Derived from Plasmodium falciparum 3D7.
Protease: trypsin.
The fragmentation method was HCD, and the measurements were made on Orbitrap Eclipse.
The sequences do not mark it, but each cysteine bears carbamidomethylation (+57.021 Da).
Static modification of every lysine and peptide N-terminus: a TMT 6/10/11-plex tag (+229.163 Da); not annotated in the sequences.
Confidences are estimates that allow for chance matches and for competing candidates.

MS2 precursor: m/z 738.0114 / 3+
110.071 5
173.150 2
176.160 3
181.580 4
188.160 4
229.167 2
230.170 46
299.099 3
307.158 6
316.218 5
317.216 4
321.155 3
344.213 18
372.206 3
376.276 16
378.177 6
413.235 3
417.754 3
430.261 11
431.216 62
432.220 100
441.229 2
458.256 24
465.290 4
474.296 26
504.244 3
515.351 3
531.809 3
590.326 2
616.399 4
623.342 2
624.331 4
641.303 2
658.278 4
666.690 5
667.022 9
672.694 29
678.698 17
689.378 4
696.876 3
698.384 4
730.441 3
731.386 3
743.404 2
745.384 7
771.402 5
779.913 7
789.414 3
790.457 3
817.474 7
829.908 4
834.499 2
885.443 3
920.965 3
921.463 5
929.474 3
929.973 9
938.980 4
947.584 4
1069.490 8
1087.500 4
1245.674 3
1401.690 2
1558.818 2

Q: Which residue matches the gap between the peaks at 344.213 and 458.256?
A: The gap amounts to 114.043; the matching residue is asparagine (N) at residue mass 114.043.

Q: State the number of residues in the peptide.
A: Peptide length = 14 residues.

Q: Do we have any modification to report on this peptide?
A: Modified: yes (phosphorylation on S4 and phosphorylation on S7).

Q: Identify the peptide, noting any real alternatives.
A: NNPS[+79.9663]FNS[+79.9663]DISNTRK
Estimated confidence: 99%

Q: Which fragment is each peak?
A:
whole tag	230.170
y6(2+)	474.296
b2	458.256
b1	344.213
y1	376.276
a2	430.261
y5-NH3	817.474
a1	316.218
b5-H3PO4	771.402
b4-H3PO4	624.331
y6-H2O(2+)	465.290
y3-NH3	616.399
y3(2+)	317.216
y6	947.584
y4-NH3	730.441
y5(2+)	417.754
y9-H3PO4	1245.674
b6-H3PO4	885.443
y2-NH3	515.351
y7(2+)	531.809
y10-H3PO4(2+)	696.876
b2-NH3	441.229
y9-H3PO4(2+)	623.342
y5	834.499

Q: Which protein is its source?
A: Chloroquine resistance marker protein (PF3D7_1343800, C0H5G6), residues 537 to 550.

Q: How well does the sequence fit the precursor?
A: The computed m/z is 738.0116; the error is therefore -0.2 ppm.